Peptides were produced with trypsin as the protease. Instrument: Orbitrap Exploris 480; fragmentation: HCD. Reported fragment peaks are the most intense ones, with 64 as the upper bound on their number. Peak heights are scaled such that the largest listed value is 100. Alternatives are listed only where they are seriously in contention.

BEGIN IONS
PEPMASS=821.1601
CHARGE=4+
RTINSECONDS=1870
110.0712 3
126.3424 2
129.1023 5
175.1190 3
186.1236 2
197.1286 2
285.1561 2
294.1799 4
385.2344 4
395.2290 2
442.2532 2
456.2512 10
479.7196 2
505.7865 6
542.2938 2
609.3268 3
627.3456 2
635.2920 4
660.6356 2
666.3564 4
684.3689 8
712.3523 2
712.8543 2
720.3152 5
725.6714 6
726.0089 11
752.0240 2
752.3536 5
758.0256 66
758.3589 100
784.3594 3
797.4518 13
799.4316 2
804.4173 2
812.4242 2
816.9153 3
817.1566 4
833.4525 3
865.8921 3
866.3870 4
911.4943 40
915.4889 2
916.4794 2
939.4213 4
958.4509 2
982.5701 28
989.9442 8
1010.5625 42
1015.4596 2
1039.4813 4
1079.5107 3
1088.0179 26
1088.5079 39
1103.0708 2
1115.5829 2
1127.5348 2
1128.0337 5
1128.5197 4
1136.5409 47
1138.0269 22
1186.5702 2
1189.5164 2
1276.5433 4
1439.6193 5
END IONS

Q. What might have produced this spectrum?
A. ELREVGINVPPVTFYKYSSSGHWNNTMR
Probability correct: 99%

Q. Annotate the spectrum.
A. 110.07 [imm H]; 175.12 [y1]; 197.13 [int(VP)]; 285.16 [int(GIN)]; 294.18 [int(VPP)]; 395.23 [int(PPVT)]; 456.25 [b8++]; 479.72 [y7++]; 505.79 [b9++]; 542.29 [int(PPVTF)]; 609.33 [b5-H2O]; 627.35 [b5]; 635.29 [y5]; 666.36 [b6-H2O]; 684.37 [b6]; 720.32 [y12++]; 725.67 [y18+++]; 726.01 [y18+++ M+1]; 758.03 [y19+++]; 758.36 [y19+++ M+1]; 784.36 [y13++]; 797.45 [b7]; 865.89 [y14++]; 866.39 [y14++ M+1]; 911.49 [b8]; 939.42 [y15++]; 982.57 [a9]; 989.94 [y16++]; 1010.56 [b9]; 1015.46 [y8]; 1039.48 [y17++]; 1088.02 [y18++]; 1127.53 [y19-H2O++]; 1128.03 [y19-NH3++]; 1136.54 [y19++]; 1189.52 [y10]; 1276.54 [y11]; 1439.62 [y12]

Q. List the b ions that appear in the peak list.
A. b5, b6, b7, b8 and b9.